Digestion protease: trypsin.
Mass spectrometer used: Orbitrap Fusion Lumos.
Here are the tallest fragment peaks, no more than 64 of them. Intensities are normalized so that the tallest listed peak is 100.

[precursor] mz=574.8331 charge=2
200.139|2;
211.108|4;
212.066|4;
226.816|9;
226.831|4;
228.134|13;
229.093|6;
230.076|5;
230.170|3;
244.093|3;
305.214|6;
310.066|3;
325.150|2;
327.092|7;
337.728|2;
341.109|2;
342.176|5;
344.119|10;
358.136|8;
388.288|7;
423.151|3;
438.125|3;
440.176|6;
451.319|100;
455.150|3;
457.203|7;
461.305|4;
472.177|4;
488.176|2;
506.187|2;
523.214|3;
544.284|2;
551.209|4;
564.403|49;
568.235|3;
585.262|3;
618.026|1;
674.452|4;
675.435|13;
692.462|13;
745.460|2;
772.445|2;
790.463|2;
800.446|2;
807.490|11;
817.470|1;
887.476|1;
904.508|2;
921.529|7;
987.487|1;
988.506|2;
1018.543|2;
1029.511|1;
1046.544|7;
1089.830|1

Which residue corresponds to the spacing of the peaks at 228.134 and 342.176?
Gap of 114.042 observed, consistent with residue mass 114.043 for asparagine (N).

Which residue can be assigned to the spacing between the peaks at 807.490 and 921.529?
The gap amounts to 114.039; the matching residue is asparagine (N) at residue mass 114.043.

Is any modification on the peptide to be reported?
Yes, it carries a TMTpro tag on K7.

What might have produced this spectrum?
INNDQIK[+304.2071]
Reliability: almost certain
Alternative assignments: none close

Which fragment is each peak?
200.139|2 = a2;
211.108|4 = b2-NH3;
212.066|4 = unassigned;
226.816|9 = unassigned;
226.831|4 = unassigned;
228.134|13 = b2;
229.093|6 = internal-NN;
230.076|5 = internal-ND;
230.170|3 = unassigned;
244.093|3 = internal-DQ;
305.214|6 = intact tag;
310.066|3 = unassigned;
325.150|2 = b3-NH3;
327.092|7 = unassigned;
337.728|2 = unassigned;
341.109|2 = unassigned;
342.176|5 = b3;
344.119|10 = internal-NND;
358.136|8 = internal-NDQ;
388.288|7 = unassigned;
423.151|3 = unassigned;
438.125|3 = unassigned;
440.176|6 = b4-NH3;
451.319|100 = y1;
455.150|3 = unassigned;
457.203|7 = b4;
461.305|4 = unassigned;
472.177|4 = internal-NNDQ;
488.176|2 = unassigned;
506.187|2 = unassigned;
523.214|3 = unassigned;
544.284|2 = unassigned;
551.209|4 = unassigned;
564.403|49 = y2;
568.235|3 = b5-NH3;
585.262|3 = b5;
618.026|1 = unassigned;
674.452|4 = y3-H2O;
675.435|13 = y3-NH3;
692.462|13 = y3;
745.460|2 = unassigned;
772.445|2 = unassigned;
790.463|2 = y4-NH3;
800.446|2 = unassigned;
807.490|11 = y4;
817.470|1 = unassigned;
887.476|1 = unassigned;
904.508|2 = y5-NH3;
921.529|7 = y5;
987.487|1 = unassigned;
988.506|2 = unassigned;
1018.543|2 = y6-NH3;
1029.511|1 = unassigned;
1046.544|7 = unassigned;
1089.830|1 = unassigned

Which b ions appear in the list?
b2, b3, b4 and b5.

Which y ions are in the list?
y1, y2, y3, y4 and y5.

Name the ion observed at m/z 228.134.
The annotation at m/z 228.134 is b2, which stands for the first 2 residues (IN), charge 1+.

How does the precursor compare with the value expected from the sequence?
That is an error of -0.5 ppm, since the calculated m/z is 574.8334.